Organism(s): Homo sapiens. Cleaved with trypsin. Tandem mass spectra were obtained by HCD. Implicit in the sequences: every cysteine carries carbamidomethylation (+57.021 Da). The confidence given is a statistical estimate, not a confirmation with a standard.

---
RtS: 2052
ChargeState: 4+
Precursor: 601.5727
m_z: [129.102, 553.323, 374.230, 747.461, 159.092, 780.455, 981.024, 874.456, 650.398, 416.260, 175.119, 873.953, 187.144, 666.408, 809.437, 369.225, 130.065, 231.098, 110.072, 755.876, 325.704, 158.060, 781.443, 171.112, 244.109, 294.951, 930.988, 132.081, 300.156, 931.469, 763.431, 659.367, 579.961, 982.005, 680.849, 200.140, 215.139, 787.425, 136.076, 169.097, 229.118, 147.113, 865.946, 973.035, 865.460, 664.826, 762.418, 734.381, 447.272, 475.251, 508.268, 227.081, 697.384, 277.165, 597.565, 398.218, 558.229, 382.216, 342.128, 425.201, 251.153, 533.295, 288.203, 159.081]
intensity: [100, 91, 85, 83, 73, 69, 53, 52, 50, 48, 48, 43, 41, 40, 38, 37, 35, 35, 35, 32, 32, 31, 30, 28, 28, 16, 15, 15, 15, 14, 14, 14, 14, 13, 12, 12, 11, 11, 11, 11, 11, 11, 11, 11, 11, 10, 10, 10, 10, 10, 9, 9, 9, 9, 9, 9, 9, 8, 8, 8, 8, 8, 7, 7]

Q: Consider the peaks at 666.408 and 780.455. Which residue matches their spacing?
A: It works out to 114.047, which fits asparagine (N) (residue mass 114.043).

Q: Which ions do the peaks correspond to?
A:
imm H 110.07
imm W 159.09
y1 175.12
b2 244.11
y4++ 277.17
y2 288.20
int IEG 300.16
y6-NH3++ 382.22
y3 416.26
y7++ 447.27
y4 553.32
b16+++ 579.96
y5 666.41
b14++ 755.88
y6-NH3 763.43
y6 780.46
y14++ 809.44
y15++ 873.95
y15++ isotope 874.46
y17++ 981.02

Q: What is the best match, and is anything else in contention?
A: WGAKTIEGSGRTEHINIHQLR (firm, 99%)